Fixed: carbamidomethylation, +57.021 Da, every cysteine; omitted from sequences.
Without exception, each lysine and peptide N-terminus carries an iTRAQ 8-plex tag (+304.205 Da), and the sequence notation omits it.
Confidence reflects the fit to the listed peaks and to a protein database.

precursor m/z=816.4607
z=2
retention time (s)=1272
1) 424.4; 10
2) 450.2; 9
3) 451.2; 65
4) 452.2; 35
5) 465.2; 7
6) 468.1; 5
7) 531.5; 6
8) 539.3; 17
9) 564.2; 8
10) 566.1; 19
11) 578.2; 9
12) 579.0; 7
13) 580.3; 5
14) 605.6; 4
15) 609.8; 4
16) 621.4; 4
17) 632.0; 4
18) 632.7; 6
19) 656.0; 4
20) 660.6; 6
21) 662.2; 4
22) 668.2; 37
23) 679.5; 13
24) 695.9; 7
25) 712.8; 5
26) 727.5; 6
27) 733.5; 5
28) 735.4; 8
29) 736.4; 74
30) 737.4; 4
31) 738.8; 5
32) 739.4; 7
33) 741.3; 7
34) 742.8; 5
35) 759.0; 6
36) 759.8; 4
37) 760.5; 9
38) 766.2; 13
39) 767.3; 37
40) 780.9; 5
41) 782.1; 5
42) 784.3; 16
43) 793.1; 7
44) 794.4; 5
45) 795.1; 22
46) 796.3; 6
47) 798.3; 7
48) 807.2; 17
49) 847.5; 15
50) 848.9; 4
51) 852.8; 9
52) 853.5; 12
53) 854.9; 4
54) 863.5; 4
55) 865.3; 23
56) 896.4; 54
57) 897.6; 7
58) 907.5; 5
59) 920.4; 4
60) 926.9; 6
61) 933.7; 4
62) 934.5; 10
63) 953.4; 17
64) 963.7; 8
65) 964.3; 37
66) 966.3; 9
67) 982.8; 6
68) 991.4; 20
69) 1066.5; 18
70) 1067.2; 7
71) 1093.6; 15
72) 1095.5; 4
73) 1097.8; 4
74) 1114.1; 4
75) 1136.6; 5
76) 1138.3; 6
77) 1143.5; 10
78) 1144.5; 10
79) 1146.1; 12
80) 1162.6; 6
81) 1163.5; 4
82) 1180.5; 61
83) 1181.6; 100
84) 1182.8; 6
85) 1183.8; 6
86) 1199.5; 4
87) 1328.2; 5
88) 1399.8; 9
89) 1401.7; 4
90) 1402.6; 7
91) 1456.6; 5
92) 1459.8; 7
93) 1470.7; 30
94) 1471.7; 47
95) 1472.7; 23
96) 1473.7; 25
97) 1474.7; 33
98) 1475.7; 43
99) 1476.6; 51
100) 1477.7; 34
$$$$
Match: FSEVEGLDK (confident, 99%)
Theoretical neutral mass: 1630.9028 Da | Precursor mass error: +2.5 ppm | Matched intensity: 44% | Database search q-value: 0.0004
Matched peaks: b_8 1181.6, y_4 736.4, y_1 451.2, y_8 1180.5, b_5 896.4, b_3 668.2, y_6 964.3, b_4 767.3, y_5 865.3, y_2 566.1, b_7 1066.5, p-H2O²⁺ 807.2, b_2 539.3, b_6 953.4, y_7 1093.6, y_3 679.5, a_1 or y_5-H2O²⁺ 424.4, y_8-H2O 1162.6, y_4 13C 737.4, y_3-NH3 662.2

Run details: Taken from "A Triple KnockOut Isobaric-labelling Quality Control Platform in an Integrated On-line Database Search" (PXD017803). Sample source (organism): Saccharomyces cerevisiae. Proteins were subjected to digestion with trypsin. Fragmentation technique: CID. MS2 resolution: low (0.5 m/z tolerance).